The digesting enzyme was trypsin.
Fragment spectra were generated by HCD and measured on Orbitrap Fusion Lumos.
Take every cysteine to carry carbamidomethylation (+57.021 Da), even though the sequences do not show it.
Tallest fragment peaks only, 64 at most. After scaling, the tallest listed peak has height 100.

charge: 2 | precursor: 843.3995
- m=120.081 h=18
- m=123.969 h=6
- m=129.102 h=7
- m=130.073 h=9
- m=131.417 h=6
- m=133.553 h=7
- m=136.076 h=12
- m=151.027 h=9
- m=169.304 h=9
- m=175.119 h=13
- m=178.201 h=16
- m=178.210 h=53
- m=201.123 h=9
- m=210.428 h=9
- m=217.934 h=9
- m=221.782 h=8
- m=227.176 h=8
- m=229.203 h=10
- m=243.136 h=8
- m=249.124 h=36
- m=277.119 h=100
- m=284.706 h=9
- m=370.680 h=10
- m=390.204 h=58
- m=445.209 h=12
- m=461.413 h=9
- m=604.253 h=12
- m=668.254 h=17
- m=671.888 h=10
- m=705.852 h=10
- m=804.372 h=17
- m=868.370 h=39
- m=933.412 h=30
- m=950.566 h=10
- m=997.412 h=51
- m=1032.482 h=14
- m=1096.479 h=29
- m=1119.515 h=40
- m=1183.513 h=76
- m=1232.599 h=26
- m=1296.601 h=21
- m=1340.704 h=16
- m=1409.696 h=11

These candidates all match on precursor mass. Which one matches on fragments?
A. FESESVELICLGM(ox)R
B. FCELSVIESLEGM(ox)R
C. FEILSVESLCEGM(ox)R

C; FEILSVESLCEGM(ox)R. Matches among the b and y ions: 3 for A, 1 for B and 10 for C.

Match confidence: 99%
Assigned peaks:
175.119  y1
668.254  y5
868.370  y7
997.412  y8
1096.479  y9
1183.513  y10
1296.601  y11
1409.696  y12
277.119  b2
390.204  b3
604.253  y5-CH4SO
804.372  y7-CH4SO
933.412  y8-CH4SO
1032.482  y9-CH4SO
1119.515  y10-CH4SO
1232.599  y11-CH4SO
249.124  a2
201.123  LS internal
227.176  IL internal
243.136  EI internal
120.081  immonium F